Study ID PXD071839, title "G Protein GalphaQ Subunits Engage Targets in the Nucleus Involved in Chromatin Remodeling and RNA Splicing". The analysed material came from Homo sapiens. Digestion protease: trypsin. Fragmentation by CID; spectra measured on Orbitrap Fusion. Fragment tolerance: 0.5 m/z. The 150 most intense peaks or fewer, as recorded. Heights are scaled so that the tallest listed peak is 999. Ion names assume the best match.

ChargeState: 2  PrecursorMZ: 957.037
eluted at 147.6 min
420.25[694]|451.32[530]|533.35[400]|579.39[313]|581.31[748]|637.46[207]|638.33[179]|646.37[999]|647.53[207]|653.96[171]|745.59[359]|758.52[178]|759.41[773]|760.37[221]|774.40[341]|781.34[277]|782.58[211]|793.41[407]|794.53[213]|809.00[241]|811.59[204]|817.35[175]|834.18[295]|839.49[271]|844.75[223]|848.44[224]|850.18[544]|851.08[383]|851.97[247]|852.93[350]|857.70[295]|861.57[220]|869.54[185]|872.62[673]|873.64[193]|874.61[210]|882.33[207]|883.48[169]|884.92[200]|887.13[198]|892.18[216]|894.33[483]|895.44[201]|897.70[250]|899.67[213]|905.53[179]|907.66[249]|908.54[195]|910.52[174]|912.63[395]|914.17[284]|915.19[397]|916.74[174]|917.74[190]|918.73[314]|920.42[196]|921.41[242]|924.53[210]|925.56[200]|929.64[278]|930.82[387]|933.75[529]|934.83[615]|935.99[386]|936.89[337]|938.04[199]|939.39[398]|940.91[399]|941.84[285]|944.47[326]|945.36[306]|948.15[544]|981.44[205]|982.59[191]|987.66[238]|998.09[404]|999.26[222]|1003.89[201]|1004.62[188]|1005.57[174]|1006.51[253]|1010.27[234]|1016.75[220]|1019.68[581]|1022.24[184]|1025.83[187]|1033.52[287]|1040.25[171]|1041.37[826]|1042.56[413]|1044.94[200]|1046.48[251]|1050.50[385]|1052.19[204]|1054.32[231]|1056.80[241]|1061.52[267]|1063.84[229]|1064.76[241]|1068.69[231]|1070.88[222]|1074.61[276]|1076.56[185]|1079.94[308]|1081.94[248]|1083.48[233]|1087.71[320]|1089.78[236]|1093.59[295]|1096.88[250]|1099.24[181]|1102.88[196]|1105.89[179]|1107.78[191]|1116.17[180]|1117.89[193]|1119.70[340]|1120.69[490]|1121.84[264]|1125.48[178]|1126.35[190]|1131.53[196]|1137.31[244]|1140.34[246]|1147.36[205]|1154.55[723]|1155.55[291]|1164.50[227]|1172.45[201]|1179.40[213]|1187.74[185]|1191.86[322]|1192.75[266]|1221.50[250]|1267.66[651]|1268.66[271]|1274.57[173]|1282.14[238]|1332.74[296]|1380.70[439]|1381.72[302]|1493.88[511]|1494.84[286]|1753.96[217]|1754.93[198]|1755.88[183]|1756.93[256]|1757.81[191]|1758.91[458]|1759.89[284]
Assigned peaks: b(1) at 420.25, b(2) at 533.35, y(5) at 581.31, b(3) at 646.37, b(3) 13C at 647.53, b(4) at 759.41, b(4) 13C at 760.37, y(7) at 793.41, y(7) 13C at 794.53, b(5) at 872.62, b(5) 13C at 873.64, y(8) at 894.33, y(8) 13C at 895.44, p-H2O++ at 948.15, b(6) at 1019.68, y(9) at 1041.37, y(9) 13C at 1042.56, b(7) at 1120.69, b(7) 13C at 1121.84, y(10) at 1154.55, y(10) 13C at 1155.55, y(11) at 1267.66, y(11) 13C at 1268.66, b(9) at 1332.74, y(12) at 1380.70, y(12) 13C at 1381.72, y(13) at 1493.88, y(13) 13C at 1494.84
Peptide call: (+304.21)-DIIILFTPDFTASR [99%]
Modified residues: a TMTpro tag on the N-terminus; Molecular formula: C83[13C]7H142N18[15N]2O25; Matched intensity: 30%; Bonds covered: 8 of 13; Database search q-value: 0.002; Measured neutral mass: 1912.059 Da; Residues whose order the peaks leave open: P8-D9, F10-R14